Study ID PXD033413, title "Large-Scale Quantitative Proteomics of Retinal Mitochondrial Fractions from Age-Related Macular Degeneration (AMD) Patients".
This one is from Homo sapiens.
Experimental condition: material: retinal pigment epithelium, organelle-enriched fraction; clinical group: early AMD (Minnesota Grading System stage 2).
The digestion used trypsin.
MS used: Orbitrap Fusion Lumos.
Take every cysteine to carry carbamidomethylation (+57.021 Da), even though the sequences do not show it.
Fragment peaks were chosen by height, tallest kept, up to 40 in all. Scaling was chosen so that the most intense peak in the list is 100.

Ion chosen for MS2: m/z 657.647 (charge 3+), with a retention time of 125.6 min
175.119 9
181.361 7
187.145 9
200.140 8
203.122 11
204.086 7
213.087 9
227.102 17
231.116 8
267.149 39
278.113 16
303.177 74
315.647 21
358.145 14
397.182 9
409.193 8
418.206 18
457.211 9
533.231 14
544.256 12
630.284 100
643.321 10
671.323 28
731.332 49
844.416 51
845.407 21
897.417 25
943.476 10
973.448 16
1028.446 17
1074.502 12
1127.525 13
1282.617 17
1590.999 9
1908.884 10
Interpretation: FFGGYVPEMVLTPDDQR (99%)
Modifications: none; Share of listed intensity explained: 83%; Bond coverage: 11 of 16; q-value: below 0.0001; Species: Homo sapiens; Observed mass: 1969.919 Da; Residues the ladder does not order: F1-G4, Y5-V6, P7-E8
Marked peaks: 175.119 y1+; 303.177 y2+; 418.206 y3+; 533.231 y4+; 630.284 y5+; 315.647 y5++; 731.332 y6+; 844.416 y7+; 943.476 y8+; 409.193 b4+; 671.323 b6+; 897.417 b8+; 1028.446 b9+; 1127.525 b10+; 1282.617 y11-H2O+; 267.149 a2+; 643.321 a6+; 203.122 MV-CO internal; 213.087 PD internal; 227.102 PE internal; 231.116 MV internal; 278.113 GGY internal; 358.145 PEM internal; 457.211 VPEM internal